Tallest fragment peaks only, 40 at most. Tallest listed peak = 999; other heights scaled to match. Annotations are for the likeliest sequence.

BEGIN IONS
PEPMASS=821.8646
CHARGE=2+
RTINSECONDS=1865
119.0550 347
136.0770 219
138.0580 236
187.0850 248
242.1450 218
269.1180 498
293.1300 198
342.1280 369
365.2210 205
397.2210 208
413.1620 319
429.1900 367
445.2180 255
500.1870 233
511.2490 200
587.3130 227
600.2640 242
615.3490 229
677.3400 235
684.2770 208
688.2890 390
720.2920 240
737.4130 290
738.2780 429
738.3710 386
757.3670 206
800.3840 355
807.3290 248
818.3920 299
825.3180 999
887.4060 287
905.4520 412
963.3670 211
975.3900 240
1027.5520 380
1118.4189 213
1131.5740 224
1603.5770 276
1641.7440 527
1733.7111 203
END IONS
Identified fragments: 269.1180 y2 +SY | 825.3180 y8 | 818.3920 b7 | 905.4520 b8 +S | 720.2920 y7-H2O | 807.3290 y8-H2O | 688.2890 b6-NH3 | 800.3840 b7-H2O | 342.1280 int(PED) | 136.0770 imm(Y)
Matches: {"QLNFDSISPEDAGSY": 0.60}
Neutral mass: 1641.715 Da

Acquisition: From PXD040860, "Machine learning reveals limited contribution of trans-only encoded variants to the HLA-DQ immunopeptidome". Sample: Homo sapiens. The sample: run type: fraction series; strain: IHW09052; material: HLA-homozygous B lymphoblastoid cells; medium: RPMI with 15% fetal bovine serum and sodium pyruvate; extract: HLA-DQ-bound peptides (SPVL3 antibody affinity eluate); fraction: RP-HPLC fraction 22. Protease: none. Acquisition was done on TripleTOF 5600.